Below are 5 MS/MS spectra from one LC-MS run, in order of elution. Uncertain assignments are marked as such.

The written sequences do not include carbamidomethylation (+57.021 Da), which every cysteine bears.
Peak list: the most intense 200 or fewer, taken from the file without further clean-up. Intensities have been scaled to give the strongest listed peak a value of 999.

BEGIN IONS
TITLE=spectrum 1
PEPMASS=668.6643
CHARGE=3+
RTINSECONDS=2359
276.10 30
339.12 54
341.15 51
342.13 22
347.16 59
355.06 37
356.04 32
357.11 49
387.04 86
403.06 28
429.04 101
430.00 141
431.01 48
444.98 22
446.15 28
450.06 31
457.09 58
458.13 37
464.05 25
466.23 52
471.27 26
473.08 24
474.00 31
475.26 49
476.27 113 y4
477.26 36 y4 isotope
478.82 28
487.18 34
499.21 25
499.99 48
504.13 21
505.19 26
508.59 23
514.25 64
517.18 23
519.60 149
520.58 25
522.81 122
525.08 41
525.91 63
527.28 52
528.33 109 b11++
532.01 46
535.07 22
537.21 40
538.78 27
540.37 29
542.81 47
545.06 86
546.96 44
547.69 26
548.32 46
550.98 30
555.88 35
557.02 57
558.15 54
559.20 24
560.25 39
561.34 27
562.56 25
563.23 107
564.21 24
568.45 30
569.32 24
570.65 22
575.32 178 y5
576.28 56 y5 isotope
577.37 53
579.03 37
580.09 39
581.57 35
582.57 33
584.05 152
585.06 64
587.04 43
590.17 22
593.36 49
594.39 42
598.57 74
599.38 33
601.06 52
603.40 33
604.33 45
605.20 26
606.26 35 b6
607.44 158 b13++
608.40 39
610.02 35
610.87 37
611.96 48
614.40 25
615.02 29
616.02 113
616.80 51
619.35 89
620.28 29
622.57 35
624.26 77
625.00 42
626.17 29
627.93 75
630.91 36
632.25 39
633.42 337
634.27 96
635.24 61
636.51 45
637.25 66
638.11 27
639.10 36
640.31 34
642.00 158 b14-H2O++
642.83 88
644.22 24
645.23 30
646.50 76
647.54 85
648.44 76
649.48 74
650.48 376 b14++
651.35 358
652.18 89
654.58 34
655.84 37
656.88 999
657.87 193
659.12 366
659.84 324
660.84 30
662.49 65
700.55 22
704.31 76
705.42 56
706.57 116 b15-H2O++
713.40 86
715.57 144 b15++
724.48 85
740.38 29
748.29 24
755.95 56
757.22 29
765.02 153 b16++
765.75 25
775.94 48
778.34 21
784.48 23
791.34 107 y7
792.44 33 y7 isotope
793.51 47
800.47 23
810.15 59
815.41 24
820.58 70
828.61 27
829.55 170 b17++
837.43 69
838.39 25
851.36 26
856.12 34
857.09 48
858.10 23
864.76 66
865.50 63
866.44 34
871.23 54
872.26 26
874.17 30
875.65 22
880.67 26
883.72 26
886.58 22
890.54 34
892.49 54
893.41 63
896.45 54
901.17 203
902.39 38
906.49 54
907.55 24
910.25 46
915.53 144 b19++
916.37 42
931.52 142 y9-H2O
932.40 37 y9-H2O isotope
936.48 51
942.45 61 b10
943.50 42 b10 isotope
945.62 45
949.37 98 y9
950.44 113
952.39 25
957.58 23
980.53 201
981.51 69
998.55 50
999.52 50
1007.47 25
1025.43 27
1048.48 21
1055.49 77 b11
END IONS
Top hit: ANSYAVHGAALGTSEVEATR, probability 99%

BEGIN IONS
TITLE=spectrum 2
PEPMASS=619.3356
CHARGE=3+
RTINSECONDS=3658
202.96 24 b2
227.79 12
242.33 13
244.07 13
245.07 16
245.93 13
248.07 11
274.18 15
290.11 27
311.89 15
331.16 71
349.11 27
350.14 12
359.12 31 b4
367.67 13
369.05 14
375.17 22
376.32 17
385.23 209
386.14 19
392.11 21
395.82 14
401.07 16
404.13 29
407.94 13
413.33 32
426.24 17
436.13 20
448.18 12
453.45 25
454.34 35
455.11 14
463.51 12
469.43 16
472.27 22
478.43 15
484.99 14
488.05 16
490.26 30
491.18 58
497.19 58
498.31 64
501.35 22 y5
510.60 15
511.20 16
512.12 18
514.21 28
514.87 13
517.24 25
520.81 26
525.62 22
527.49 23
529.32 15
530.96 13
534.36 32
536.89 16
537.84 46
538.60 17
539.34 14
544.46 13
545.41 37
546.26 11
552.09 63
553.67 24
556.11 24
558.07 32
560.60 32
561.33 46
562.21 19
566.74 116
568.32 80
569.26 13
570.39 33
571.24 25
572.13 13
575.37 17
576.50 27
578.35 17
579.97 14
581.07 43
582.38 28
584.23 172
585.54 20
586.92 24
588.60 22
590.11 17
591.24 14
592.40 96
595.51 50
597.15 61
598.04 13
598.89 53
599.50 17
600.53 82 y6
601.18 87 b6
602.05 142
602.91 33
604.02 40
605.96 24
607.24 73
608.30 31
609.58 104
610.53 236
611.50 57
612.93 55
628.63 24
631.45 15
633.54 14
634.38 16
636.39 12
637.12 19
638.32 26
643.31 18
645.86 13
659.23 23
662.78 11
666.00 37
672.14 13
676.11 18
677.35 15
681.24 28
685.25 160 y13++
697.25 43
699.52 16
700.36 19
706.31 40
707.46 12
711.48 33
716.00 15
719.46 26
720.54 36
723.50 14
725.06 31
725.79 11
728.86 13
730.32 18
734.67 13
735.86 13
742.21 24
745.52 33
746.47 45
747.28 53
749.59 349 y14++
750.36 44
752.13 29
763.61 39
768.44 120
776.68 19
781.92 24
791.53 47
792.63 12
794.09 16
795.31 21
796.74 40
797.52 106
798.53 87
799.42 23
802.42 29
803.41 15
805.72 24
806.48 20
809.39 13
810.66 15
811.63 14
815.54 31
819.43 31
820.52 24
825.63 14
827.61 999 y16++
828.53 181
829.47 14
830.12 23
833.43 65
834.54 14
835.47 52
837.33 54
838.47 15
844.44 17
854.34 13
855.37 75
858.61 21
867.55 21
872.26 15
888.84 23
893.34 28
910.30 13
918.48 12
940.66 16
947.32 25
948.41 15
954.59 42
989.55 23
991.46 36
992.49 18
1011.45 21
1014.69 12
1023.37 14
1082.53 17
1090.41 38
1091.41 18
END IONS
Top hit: AMGVELDLSDKPVGLGVR, probability 99%

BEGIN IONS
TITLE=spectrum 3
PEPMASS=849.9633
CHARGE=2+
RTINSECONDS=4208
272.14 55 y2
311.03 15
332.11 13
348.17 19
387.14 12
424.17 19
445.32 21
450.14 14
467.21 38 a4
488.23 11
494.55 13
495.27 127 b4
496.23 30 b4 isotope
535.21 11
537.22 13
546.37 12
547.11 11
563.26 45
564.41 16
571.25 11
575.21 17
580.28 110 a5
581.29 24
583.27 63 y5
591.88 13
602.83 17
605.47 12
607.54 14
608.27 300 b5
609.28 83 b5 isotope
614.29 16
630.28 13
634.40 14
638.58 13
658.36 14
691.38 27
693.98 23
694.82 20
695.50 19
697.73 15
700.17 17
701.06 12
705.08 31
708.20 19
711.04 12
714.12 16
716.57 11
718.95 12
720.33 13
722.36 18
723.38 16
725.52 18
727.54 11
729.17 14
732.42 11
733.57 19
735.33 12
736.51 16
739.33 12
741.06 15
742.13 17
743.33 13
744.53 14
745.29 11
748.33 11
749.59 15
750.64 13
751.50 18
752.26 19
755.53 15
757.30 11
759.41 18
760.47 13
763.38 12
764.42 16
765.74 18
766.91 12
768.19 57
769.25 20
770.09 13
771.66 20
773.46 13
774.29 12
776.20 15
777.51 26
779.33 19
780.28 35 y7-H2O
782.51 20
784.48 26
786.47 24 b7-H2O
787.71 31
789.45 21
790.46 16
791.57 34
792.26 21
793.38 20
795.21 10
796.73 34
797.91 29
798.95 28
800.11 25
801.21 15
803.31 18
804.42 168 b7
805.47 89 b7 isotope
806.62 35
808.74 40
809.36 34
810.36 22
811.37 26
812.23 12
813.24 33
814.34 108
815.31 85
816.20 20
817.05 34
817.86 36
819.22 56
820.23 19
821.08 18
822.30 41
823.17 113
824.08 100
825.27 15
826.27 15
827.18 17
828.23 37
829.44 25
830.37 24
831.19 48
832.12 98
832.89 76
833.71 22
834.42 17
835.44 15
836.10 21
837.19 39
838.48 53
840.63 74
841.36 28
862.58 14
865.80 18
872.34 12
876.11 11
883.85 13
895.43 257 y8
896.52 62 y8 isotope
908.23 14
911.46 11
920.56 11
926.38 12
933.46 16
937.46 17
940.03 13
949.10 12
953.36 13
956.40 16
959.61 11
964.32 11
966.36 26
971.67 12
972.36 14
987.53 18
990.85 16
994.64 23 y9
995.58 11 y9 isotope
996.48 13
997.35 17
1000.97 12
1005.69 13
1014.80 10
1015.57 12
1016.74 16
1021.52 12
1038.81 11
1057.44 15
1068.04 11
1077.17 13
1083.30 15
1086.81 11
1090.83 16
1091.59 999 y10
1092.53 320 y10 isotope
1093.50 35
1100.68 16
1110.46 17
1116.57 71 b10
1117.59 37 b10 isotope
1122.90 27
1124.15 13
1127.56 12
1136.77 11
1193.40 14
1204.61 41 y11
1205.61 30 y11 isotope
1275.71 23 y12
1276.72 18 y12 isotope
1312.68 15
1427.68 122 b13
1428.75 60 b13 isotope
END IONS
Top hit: YFIALPVPSQPVDPR, probability 99%

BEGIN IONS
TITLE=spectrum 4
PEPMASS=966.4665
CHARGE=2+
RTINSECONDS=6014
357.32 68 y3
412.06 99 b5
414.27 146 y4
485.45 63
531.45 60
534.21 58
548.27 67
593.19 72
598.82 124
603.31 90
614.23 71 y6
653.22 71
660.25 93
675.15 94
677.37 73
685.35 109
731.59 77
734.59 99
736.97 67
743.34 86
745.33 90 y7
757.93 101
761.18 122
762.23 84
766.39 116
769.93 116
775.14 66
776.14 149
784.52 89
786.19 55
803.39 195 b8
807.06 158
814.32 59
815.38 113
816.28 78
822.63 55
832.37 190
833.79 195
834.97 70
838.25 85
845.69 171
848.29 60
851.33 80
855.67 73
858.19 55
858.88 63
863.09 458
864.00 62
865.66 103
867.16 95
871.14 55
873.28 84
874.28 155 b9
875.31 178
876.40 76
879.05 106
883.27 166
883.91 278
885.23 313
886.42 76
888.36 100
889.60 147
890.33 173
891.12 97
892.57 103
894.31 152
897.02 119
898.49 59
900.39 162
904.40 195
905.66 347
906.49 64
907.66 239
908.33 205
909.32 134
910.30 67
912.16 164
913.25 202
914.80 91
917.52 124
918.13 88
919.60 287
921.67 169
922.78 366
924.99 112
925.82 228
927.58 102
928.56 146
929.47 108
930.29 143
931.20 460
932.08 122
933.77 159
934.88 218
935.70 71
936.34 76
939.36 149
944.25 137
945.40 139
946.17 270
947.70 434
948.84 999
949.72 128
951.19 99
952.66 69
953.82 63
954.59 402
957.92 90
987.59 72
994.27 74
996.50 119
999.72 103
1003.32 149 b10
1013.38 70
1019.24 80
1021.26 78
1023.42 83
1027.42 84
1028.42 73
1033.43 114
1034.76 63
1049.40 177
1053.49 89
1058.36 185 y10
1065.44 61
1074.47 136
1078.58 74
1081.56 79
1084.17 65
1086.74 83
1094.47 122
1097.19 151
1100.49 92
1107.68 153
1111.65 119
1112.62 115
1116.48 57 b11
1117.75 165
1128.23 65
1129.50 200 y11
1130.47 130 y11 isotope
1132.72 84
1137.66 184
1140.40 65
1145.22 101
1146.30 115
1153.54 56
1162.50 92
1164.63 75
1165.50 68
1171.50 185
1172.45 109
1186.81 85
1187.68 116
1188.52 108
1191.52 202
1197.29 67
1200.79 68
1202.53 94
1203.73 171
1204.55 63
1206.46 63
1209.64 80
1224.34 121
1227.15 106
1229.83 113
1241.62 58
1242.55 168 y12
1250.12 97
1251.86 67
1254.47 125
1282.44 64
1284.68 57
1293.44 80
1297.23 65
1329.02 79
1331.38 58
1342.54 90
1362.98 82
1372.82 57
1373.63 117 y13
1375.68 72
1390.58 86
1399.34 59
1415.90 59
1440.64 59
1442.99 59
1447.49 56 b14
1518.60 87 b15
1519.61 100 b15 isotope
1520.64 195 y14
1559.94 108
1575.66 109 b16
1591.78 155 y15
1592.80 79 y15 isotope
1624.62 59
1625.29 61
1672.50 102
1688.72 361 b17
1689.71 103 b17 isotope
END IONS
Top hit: DPGAAM[Oxidation]MLAELAMEAGLPK, probability 60%; alternatively DPGAAMM[Oxidation]LAELAMEAGLPK, probability 35%
Same sequence; the site is what is uncertain.

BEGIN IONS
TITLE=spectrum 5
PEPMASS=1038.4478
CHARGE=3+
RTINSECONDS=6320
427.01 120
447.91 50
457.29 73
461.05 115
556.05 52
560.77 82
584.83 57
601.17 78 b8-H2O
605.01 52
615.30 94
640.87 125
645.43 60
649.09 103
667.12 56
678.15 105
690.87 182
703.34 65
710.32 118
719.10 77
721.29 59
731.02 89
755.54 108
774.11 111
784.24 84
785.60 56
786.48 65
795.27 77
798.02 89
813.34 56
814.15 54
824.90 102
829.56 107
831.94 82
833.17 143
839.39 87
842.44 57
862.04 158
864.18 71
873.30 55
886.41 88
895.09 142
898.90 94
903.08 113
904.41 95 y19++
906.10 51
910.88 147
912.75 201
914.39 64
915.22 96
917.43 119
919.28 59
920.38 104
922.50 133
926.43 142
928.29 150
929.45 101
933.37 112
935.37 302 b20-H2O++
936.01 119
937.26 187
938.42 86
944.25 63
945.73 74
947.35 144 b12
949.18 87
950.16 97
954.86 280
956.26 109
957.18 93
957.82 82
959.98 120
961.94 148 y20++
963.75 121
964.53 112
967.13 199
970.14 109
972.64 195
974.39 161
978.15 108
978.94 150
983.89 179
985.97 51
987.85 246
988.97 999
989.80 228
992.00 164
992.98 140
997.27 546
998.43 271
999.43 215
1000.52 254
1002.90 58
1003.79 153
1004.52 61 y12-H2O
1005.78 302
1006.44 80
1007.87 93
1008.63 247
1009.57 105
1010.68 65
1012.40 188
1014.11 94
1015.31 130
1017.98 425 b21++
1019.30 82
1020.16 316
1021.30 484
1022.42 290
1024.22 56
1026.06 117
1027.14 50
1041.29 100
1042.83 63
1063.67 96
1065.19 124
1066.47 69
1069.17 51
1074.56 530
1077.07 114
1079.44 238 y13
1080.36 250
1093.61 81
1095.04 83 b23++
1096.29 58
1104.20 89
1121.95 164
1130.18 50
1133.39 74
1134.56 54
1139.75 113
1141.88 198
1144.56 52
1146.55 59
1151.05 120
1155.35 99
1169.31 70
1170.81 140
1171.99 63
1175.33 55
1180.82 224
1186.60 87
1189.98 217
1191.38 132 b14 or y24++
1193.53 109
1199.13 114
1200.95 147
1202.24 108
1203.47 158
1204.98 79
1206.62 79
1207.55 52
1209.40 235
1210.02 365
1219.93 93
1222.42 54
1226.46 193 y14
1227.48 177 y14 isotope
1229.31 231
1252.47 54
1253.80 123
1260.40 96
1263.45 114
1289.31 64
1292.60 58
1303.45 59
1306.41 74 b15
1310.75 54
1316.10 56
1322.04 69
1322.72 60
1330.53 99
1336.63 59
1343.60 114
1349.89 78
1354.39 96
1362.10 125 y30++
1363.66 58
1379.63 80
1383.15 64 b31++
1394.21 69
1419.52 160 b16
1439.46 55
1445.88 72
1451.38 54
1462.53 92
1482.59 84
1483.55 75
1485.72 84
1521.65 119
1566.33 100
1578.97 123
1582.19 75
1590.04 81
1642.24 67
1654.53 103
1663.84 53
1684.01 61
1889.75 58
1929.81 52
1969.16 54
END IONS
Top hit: EGM[Oxidation]GGGGGGGVDPFDIFSSFFGPSFGGGGGGSSR, probability 90%

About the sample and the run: Digested with trypsin. The spectra were recorded with CID fragmentation. Low-resolution MS/MS; allow 0.5 m/z on fragment masses.